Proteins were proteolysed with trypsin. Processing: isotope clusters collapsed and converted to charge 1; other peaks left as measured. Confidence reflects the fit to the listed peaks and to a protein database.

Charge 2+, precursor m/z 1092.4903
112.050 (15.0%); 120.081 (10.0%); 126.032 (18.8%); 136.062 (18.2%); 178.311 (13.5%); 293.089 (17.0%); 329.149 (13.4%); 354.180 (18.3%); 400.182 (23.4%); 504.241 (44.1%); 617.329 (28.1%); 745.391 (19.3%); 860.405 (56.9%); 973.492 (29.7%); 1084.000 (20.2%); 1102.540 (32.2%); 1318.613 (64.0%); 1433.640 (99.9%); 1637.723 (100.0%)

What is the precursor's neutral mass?
It is 2182.966 Da, since (m/z − 1.00728) × 2 gives that value.

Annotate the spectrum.
mz,ion
504.24,y4
617.33,y5
745.39,y6
860.41,y7
973.49,y8
1102.54,y9
1318.61,y11
1433.64,y12
1637.72,y14
400.18,b5
120.08,Imm-F

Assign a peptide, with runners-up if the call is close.
- AGVGDFGFDSEEIDQLNQDK, 99%

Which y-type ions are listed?
y4, y5, y6, y7, y8, y9, y11, y12 and y14.

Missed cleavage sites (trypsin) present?
None present.